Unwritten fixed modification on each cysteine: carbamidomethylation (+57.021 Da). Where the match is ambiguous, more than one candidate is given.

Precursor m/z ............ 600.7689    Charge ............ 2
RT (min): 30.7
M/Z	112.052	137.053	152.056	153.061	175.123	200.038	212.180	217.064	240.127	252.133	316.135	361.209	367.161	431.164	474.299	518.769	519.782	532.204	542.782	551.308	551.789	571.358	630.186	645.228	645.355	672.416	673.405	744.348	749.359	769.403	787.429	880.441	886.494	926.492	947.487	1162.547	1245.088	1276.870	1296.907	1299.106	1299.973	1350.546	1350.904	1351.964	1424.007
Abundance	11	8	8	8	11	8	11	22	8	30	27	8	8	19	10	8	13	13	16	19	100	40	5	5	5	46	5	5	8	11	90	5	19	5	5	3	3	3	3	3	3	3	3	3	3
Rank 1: S[+79.9663]M[+15.9949]VDTPLSVR [firm]
Modifications: phosphorylation on S1 and oxidation on M2 | Elemental formula: C46H82N13O20PS | Share of listed intensity explained: 60% | Residues whose order the peaks leave open: S1-M2, L7-R10
What each peak is: y(4) at 474.299 | y(5) at 571.358 | y(6) at 672.416 | y(7) at 787.429 | y(8) at 886.494 | b(5) at 630.186 | b(2)-H3PO4 at 217.064 | b(3)-H3PO4 at 316.135 | b(4)-H3PO4 at 431.164 | b(5)-H3PO4 at 532.204 | p-H3PO4^2 at 551.789

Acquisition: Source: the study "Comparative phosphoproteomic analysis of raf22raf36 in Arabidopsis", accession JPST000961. Organism: Arabidopsis thaliana. Digestion: trypsin. Instrument: TripleTOF 5600.